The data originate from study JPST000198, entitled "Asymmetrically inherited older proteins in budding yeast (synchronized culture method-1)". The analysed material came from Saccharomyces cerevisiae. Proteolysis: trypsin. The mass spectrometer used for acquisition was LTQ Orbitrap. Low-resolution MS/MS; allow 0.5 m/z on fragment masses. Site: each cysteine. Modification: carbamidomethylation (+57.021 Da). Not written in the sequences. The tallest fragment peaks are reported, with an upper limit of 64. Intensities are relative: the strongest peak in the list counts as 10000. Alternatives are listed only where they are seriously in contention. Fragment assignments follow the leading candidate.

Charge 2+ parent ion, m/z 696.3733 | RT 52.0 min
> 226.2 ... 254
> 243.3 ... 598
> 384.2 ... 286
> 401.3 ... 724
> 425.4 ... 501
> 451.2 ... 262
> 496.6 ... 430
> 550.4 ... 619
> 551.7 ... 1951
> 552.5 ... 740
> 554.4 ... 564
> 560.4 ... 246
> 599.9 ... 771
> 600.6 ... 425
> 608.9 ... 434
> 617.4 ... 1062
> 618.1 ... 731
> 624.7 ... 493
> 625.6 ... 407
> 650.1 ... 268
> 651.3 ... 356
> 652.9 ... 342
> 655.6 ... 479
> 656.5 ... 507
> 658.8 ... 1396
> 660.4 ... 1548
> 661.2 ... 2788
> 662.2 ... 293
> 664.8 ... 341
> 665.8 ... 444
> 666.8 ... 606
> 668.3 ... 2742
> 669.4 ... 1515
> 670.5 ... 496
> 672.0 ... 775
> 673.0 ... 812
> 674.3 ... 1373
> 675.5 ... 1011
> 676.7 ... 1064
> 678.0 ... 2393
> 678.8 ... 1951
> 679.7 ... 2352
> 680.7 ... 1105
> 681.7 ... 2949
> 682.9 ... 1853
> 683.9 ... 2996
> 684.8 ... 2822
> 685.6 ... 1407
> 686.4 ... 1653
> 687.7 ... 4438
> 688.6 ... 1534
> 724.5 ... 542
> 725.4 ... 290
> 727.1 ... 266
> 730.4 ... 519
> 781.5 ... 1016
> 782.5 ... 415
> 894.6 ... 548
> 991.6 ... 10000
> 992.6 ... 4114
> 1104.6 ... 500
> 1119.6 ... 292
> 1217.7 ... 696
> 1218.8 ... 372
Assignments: 384.2 = b4-NH3, 401.3 = b4, 425.4 = y3, 496.6 = y8++, 554.4 = y4, 560.4 = y9++, 617.4 = y10++, 652.9 = y11++, 668.3 = y5, 669.4 = y5 iso1, 687.7 = precursor-H2O++, 724.5 = b7, 725.4 = b7 iso1, 781.5 = y6, 782.5 = y6 iso1, 894.6 = y7, 991.6 = y8, 992.6 = y8 iso1, 1104.6 = b10, 1119.6 = y9, 1217.7 = b11, 1218.8 = b11 iso1
Proposed peptide: SANQPLINEHLR (very strong, 99%)
Formula: C59H98N20O19
Theoretical neutral mass: 1390.7317 Da
Precursor error: +0.2 ppm
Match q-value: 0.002
Protein match: Chitin synthase regulator SKT5 (SKT5, P34226)
Position in protein: 64-75
Measured neutral mass: 1390.732 Da